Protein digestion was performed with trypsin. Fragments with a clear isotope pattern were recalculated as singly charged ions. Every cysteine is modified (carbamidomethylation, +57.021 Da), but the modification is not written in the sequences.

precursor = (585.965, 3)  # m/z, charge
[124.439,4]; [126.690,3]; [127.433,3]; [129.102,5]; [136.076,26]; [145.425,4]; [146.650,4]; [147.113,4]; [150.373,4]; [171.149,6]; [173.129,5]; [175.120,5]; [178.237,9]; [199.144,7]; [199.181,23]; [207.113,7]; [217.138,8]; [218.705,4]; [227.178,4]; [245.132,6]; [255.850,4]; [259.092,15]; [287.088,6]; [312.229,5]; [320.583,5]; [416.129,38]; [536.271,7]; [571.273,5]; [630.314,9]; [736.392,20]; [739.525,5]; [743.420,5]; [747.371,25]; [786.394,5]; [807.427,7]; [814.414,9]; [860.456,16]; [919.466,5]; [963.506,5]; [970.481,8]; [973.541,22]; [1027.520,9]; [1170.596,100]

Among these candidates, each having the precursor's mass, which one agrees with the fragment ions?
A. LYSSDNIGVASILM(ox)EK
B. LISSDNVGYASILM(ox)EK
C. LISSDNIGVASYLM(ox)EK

B
Matches among the b and y ions: 5 for A, 9 for B and 4 for C.

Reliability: secure
Annotated peaks:
imm(Y)	136.076
a2+	199.181
y6+	736.392
y9+	1027.520
b6+	630.314
y8+	970.481
y7+	807.427
y4+	536.271
b8+	786.394
y1-H2O+	129.102
b2+	227.178
y1+	147.113